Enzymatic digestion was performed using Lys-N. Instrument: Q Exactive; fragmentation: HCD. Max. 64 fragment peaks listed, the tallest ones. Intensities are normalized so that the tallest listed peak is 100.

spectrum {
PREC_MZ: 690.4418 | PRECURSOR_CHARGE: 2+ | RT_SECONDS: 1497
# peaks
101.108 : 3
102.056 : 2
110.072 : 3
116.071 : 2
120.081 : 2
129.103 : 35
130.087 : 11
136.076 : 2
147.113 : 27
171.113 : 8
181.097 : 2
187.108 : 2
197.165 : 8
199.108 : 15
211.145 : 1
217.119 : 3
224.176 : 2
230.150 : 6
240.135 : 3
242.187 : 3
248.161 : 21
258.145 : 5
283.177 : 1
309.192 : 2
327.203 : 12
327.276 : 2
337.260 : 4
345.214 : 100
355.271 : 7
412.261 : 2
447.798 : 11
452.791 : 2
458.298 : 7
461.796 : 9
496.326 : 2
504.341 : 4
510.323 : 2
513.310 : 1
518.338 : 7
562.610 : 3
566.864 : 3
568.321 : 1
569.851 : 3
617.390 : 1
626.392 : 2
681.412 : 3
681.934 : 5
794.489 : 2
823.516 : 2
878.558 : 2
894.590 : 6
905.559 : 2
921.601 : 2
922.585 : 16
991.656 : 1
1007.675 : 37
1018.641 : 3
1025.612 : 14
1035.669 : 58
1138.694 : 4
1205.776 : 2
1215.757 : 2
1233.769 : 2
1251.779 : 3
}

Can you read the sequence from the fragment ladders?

Converting the precursor at m/z 690.4418 (2+) to neutral mass gives 1378.869 Da.

y-ion ladder, read starting at the C-terminus, from H2O plus a proton (19.018):
y1 147.113: +128.095 = K
y2 248.161: +101.048 = T
y3 345.214: +97.053 = P
y4 458.298: +113.084 = L/I
y? 1025.612: +567.314 = a gap (residues unknown)
y? 1138.694: +113.082 = L/I
y? 1251.779: +113.085 = L/I
Beyond the last y ion, up to the whole peptide (MH+): 128.10 = K

b ladder as read from the N-terminus, with a proton (1.007) as the base:
b2 242.187: +241.180 = a gap consistent with K + L/I
b3 355.271: +113.084 = L/I
b? 823.516: +468.245 = a gap (residues unknown)
b? 922.585: +99.069 = V
b? 1035.669: +113.084 = L/I
b? 1233.769: +198.100 = a gap consistent with P + T
Subtracting water and the last b ion from MH+: 128.10 = K

Sequence with mass gaps: KLL<gap 468.245>VLPTK. Leu and Ile weigh the same, so both are written L.

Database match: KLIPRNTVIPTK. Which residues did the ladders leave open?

PRNT accounts for the 468.245 gap (calc. 468.244).
Its calculated mass is 1378.866 Da, and the precursor gives 1378.869.

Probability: 99%
Fragment assignments:
ion	m/z
y3	345.214
b9	1035.669
a9	1007.675
y1-H2O	129.103
y1	147.113
y2	248.161
b8	922.585
internal-PT	199.108
y9	1025.612
y3-H2O	327.203
y1-NH3	130.087
b8++	461.796
internal-PT-CO	171.113
b9++	518.338
b3	355.271
y4	458.298
a8	894.590
y2-H2O	230.150
prec-NH3++	681.934
b3-H2O	337.260
y10	1138.694
y11	1251.779
b2	242.187
b10++	566.864
a1	101.108
b9-NH3	1018.641
y10++	569.851
a3	327.276
b2-H2O	224.176
b11-H2O	1215.757
b11	1233.769
a11	1205.776
b7++	412.261
b7	823.516
b8-NH3	905.559
internal-PT-H2O	181.097
b8-H2O++	452.791
y11++	626.392
y9++	513.310
b11++	617.390
internal-IP	211.145
internal-PRNTV	568.321